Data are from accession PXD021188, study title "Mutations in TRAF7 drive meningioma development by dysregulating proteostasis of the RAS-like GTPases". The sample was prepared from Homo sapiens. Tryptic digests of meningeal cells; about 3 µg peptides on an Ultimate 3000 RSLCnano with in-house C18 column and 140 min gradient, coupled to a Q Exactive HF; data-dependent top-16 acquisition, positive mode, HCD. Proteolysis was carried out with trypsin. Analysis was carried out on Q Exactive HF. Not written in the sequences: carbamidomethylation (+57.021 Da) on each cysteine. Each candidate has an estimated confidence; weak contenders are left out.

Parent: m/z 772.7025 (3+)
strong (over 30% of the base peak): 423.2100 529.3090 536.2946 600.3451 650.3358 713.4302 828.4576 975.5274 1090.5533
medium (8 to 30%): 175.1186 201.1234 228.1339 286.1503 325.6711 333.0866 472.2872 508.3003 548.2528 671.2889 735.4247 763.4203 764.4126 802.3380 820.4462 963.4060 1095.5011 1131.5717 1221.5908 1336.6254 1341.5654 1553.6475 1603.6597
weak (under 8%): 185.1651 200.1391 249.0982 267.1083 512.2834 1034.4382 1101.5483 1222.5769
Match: REHINLGCDMDFDIAGPSIR, firm, 99%
Chemical formula: C97H154N30O32S2
Calculated mass: 2315.0787 Da
Precursor mass error: +3.0 ppm
Bond coverage: 16 of 19
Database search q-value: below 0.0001
Species: Homo sapiens
Precursor neutral mass: 2315.086 Da
Residues the ladder does not order: R1-E2, P17-I19
Ions assigned:
m/z 600.3451: y_6
m/z 529.3090: y_5
m/z 713.4302: y_7
m/z 828.4576: y_8
m/z 975.5274: y_9
m/z 1090.5533: y_10
m/z 536.2946: b_4
m/z 423.2100: b_3
m/z 650.3358: b_5
m/z 763.4203: b_6
m/z 1095.5011: b_9
m/z 325.6711: b_5(2+)
m/z 548.2528: b_9(2+)
m/z 175.1186: y_1
m/z 820.4462: b_7
m/z 735.4247: a_6
m/z 508.3003: a_4
m/z 1341.5654: b_11
m/z 472.2872: y_4
m/z 1221.5908: y_11
m/z 228.1339: y_4-NH3(2+)
m/z 671.2889: b_11(2+)
m/z 1603.6597: b_13
m/z 802.3380: b_13(2+)
m/z 286.1503: b_2
m/z 1336.6254: y_12
m/z 201.1234: int(SI)
m/z 333.0866: int(GCD)
m/z 249.0982: int(EH-H2O)
m/z 267.1083: int(EH)
m/z 512.2834: y_5-NH3